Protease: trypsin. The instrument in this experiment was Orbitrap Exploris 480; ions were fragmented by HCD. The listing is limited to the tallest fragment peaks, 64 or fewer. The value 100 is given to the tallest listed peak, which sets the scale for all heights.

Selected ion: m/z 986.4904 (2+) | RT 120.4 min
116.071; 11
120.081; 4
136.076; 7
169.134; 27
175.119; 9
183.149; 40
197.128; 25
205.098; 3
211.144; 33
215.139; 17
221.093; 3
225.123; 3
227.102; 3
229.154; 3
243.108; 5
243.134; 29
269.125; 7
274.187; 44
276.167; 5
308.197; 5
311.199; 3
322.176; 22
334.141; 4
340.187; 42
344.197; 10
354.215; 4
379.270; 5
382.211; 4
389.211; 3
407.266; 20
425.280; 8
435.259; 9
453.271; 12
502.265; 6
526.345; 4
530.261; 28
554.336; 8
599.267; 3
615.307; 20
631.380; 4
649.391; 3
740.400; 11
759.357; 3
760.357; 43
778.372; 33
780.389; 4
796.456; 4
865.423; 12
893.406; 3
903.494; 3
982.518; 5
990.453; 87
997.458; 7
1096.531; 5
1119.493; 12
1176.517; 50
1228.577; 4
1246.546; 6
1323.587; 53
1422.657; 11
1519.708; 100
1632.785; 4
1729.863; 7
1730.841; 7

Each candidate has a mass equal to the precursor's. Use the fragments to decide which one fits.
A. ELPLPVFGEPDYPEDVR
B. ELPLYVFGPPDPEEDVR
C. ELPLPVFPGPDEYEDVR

Candidate A: ELPLPVFGEPDYPEDVR.

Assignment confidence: confident
Fragment ions: 175.119 y1; 274.187 y2; 389.211 y3; 615.307 y5; 778.372 y6; 893.406 y7; 990.453 y8; 1119.493 y9; 1176.517 y10; 1323.587 y11; 1422.657 y12; 1519.708 y13; 760.357 y13²⁺; 1632.785 y14; 1729.863 y15; 865.423 y15²⁺; 243.134 b2; 340.187 b3; 453.271 b4; 649.391 b6; 796.456 b7; 982.518 b9; 225.123 b2-H2O; 322.176 b3-H2O; 435.259 b4-H2O; 631.380 b6-H2O; 215.139 a2; 169.134 internal PV-CO; 183.149 internal LP-CO; 197.128 internal PV; 205.098 internal FG; 211.144 internal LP; 227.102 internal EP; 308.197 internal PLP; 334.141 internal FGE; 344.197 internal PVF; 407.266 internal PLPV; 530.261 internal PVFGE; 554.336 internal PLPVF; 120.081 imm F; 136.076 imm Y